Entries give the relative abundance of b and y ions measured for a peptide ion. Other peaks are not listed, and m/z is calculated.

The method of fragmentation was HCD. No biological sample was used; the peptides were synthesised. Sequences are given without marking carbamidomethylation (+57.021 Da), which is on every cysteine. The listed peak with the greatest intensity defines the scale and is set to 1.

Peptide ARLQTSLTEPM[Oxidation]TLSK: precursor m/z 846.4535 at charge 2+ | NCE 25
```
147.113=0.09 y1
228.146=0.05 b2
234.145=0.32 y2
341.230=0.03 b3
347.229=0.11 y3
448.277=0.08 y4
469.288=0.04 b4
570.336=0.04 b5
622.819=0.04 b11++
657.368=0.03 b6
673.343=0.14 b12++
692.365=0.55 y6
729.885=0.05 b13++
770.452=0.12 b7
773.401=0.14 b14++
821.407=0.07 y7
871.500=0.11 b8
922.455=0.05 y8
1000.542=1.00 b9
1223.619=0.03 y11
1244.630=0.12 b11
1345.678=0.11 b12
1458.762=0.21 b13
1464.761=0.03 y13
1545.794=0.09 b14
```

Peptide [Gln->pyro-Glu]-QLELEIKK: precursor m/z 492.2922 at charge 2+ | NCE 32
```
147.113=1.00 y1
225.123=0.48 b2
275.208=0.43 y2
315.713=0.08 y5++
354.166=0.65 b3
380.234=0.16 y6++
388.292=0.38 y3
467.250=0.22 b4
517.334=0.58 y4
596.293=0.14 b5
630.419=0.50 y5
759.461=0.28 y6
```

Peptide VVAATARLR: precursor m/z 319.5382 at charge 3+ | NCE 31
```
175.119=0.15 y1
199.144=0.04 b2
258.174=0.02 y4++
288.203=0.04 y2
308.698=0.05 y5++
335.206=0.01 b7++
344.217=0.12 y6++
379.735=1.00 y7++
429.269=0.42 y8++
515.341=0.02 y4
616.389=0.04 y5
687.426=0.04 y6
758.463=0.03 y7
```

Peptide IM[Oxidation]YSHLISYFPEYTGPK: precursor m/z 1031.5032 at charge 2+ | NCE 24
```
244.166=0.11 y2
261.127=0.11 b2
301.187=0.15 y3
402.235=0.07 y4
424.190=0.07 b3
511.222=0.07 b4
565.298=0.15 y5
648.281=0.30 b5
761.365=0.59 b6
776.396=0.15 y13++
791.393=0.52 y7
819.912=0.07 y14++
874.449=0.63 b7
901.443=0.22 y15++
938.462=0.33 y8
961.481=0.15 b8
1101.525=0.22 y9
1124.544=0.07 b9
1188.557=1.00 y10
1271.613=0.30 b10
1301.641=0.78 y11
1414.725=0.33 y12
1497.708=0.07 b12
1551.784=0.15 y13
1638.816=0.07 y14
```

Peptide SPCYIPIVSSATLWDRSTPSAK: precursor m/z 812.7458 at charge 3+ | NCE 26
```
185.092=0.02 b2
345.123=0.03 b3
373.711=0.01 y7++
402.235=0.03 y4
508.186=0.12 b4
621.270=0.14 b5
746.416=0.01 y7
753.881=0.02 y14++
803.415=0.04 y15++
859.957=0.01 y16++
908.484=1.00 y17++
965.026=0.16 y18++
1046.557=0.10 y19++
1047.522=0.02 y9
1126.573=0.08 y20++
1261.654=0.02 y11
```

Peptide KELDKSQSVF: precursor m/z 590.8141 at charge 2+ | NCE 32
```
166.086=0.88 y1
258.145=0.21 b2
265.155=0.33 y2
371.229=0.38 b3
458.740=0.35 b8++
462.245=0.13 y8++
486.256=1.00 b4
508.275=0.75 b9++
614.351=0.42 b5
695.372=0.21 y6
701.383=0.12 b6
810.399=0.25 y7
829.441=0.33 b7
916.473=0.50 b8
923.483=0.67 y8
1015.542=0.37 b9
1052.526=0.52 y9
```

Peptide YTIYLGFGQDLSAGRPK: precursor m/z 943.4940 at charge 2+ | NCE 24
```
244.166=0.11 y2
378.202=0.11 b3
541.266=0.11 b4
615.357=0.11 y6
616.823=0.11 y12++
673.365=0.22 y13++
728.441=0.11 y7
754.896=0.44 y14++
811.438=0.33 y15++
1028.548=0.44 y10
1175.617=0.22 y11
1232.638=1.00 y12
1345.722=0.22 y13
1508.786=0.11 y14
```

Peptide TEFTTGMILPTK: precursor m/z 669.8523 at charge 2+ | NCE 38
```
147.113=0.14 y1
231.098=0.67 b2
248.160=0.16 y2
345.213=1.00 y3
378.166=0.05 b3
458.297=0.27 y4
479.214=0.01 b4
571.381=0.05 y5
702.422=0.03 y6
759.443=0.11 y7
860.491=0.11 y8
961.539=0.10 y9
1108.607=0.06 y10
```

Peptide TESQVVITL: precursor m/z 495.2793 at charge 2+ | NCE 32
```
132.102=0.63 y1
231.098=0.33 b2
233.150=1.00 y2
318.130=0.08 b3
446.188=0.24 b4
545.257=0.54 b5
644.325=0.28 b6
```

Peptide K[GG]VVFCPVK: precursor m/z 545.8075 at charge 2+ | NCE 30
```
147.113=0.21 y1
246.181=0.03 y2
342.214=0.14 b2
343.234=0.35 y3
374.694=0.03 b5++
375.204=0.02 y6++
441.282=0.13 b3
503.265=0.17 y4
588.350=0.04 b4
650.333=0.32 y5
748.381=0.16 b5
749.401=1.00 y6
845.434=0.02 b6
848.470=0.21 y7
944.502=0.05 b7
```

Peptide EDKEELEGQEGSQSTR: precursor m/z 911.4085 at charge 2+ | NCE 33
```
175.119=0.10 y1
245.077=0.01 b2
276.167=0.06 y2
363.199=0.12 y3
373.172=0.11 b3
491.257=0.06 y4
502.214=0.26 b4
578.289=0.06 y5
631.257=0.20 b5
635.311=0.37 y6
744.341=0.13 b6
764.353=0.28 y7
789.374=0.31 y14++
846.887=0.09 y15++
873.384=0.09 b7
892.412=0.14 y8
930.405=0.02 b8
949.433=1.00 y9
1058.464=0.03 b9
1078.476=0.71 y10
1187.506=0.03 b10
1191.560=0.45 y11
1320.603=0.37 y12
1449.645=0.26 y13
1459.618=0.01 b13
```

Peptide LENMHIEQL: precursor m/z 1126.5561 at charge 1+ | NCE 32
```
243.134=0.06 b2
357.177=0.24 b3
389.203=0.02 y3
488.217=0.08 b4
625.276=1.00 b5
639.346=0.21 y5
738.360=0.56 b6
770.387=0.03 y6
867.403=0.36 b7
884.429=0.12 y7
995.461=0.18 b8
1013.472=0.04 y8
```

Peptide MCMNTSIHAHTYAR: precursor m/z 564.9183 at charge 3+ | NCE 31
```
175.119=0.09 y1
246.156=0.02 y2
292.078=0.44 b2
324.167=0.02 y5++
359.685=0.01 y6++
409.219=0.07 y3
423.119=0.02 b3
428.215=0.22 y7++
484.757=0.07 y8++
510.267=0.15 y4
528.273=0.15 y9++
578.797=0.20 y10++
635.818=0.48 y11++
647.326=0.29 y5
701.338=1.00 y12++
718.363=0.36 y6
781.354=0.56 y13++
855.422=0.47 y7
968.506=0.09 y8
1055.538=0.08 y9
1156.586=0.06 y10
1270.629=0.02 y11
```